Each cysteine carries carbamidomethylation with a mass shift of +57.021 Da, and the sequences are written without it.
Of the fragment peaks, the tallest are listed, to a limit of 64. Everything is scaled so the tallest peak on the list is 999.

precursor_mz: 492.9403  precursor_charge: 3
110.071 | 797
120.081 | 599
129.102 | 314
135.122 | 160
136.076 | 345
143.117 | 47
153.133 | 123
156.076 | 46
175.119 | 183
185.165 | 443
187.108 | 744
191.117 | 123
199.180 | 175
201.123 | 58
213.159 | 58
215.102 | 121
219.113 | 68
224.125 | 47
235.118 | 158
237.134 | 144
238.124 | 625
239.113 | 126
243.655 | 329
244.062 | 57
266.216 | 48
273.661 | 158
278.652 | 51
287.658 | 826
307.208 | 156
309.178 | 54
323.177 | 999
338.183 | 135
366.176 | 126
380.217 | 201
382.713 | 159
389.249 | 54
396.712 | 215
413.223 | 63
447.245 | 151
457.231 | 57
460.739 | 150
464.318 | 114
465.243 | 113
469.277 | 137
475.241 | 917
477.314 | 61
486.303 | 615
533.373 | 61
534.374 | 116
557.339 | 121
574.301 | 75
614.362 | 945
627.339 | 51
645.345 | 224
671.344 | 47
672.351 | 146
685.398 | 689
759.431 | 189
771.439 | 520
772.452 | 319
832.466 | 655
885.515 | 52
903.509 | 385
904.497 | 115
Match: HTVHVAFAGAPITR (99%)
PTMs: none
Formula: C67H105N21O17
Calculated mass: 1475.7997 Da
Matched intensity: 65%
Order not shown by the fragments: H1-T2, I12-T13
Assigned peaks: 110.071 (H immonium), 120.081 (F immonium), 175.119 (y1), 191.117 (internal AF-CO), 201.123 (internal TV), 219.113 (internal AF), 237.134 (internal VH), 238.124 (b4 2+), 239.113 (b2), 243.655 (y4 2+), 278.652 (b5-H2O 2+), 287.658 (b5 2+), 323.177 (b6 2+), 338.183 (b3), 389.249 (y3), 396.712 (b7 2+), 447.245 (a4), 457.231 (b4-H2O), 460.739 (b9 2+), 469.277 (y4-NH3), 475.241 (b4), 486.303 (y4), 557.339 (y5), 614.362 (y6), 627.339 (b6-H2O), 645.345 (b6), 685.398 (y7), 832.466 (y8), 903.509 (y9)

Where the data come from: Source organism: Homo sapiens. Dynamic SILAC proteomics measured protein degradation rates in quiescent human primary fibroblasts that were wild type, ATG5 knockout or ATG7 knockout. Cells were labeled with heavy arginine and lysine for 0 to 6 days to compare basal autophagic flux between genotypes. The sample: strain: HCA2-hTert; material: primary fibroblasts; genotype: ATG7 knockout; treatment: heavy SILAC labeling (13C6 Arg, 13C6 Lys); time: 4 days of labeling; medium: SILAC MEM with 15% dialyzed FBS; setting: confluent quiescent culture. MS/MS fragmentation: HCD.